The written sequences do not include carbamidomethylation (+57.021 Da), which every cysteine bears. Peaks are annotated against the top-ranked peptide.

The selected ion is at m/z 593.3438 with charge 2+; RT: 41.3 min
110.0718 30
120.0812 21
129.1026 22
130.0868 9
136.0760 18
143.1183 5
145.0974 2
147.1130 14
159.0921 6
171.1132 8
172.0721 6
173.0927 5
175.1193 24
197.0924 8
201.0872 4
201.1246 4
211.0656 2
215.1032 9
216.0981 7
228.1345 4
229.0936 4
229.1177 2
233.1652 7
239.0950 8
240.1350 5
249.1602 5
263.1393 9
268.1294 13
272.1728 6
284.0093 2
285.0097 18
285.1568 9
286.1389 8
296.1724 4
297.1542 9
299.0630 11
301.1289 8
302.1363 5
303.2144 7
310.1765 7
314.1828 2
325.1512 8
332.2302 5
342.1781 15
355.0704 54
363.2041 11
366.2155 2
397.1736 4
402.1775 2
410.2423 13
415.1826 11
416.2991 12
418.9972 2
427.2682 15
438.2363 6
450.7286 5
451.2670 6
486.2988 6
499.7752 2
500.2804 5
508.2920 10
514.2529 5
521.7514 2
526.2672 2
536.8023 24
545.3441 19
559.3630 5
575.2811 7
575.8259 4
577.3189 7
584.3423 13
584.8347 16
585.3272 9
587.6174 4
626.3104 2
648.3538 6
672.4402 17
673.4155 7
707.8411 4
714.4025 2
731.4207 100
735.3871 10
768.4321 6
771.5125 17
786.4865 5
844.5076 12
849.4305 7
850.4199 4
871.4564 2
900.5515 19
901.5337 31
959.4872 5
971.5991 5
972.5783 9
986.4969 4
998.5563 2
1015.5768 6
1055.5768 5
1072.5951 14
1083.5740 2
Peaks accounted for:
- y5, 731.42
- y7, 901.53
- y9 2+, 536.80
- y1, 175.12
- y4, 545.34
- p-NH3 2+, 584.83
- b4, 342.18
- y9, 1072.60
- b3-NH3, 268.13
- p-H2O 2+, 584.34
- y3, 416.30
- y6, 844.51
- y8 2+, 508.29
- b3, 285.16
- b2, 171.11
- b4-NH3, 325.15
- y2, 303.21
- b5-NH3, 438.24
- imm. W, 159.09
- y7 2+, 451.27
- y8, 1015.58
- y9-NH3, 1055.58
- a2, 143.12
- internal-GNG, 229.09
- y5 2+, 366.22
- y5-NH3, 714.40
- a4, 314.18
- y8-NH3 2+, 499.78
- y8-NH3, 998.56
Proposed sequence: LGNGIWELKR - 99%
PTMs: none
Elemental formula: C54H88N16O14
Theoretical neutral mass: 1184.6666 Da
Intensity explained: 39%
From protein: Cytoplasmic tyrosine-protein kinase BMX (BMX, P51813)
Position in protein: 405-414
Species: Homo sapiens
Order taken from the database: none

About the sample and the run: The sample was obtained from Homo sapiens. Peptides were fragmented with HCD.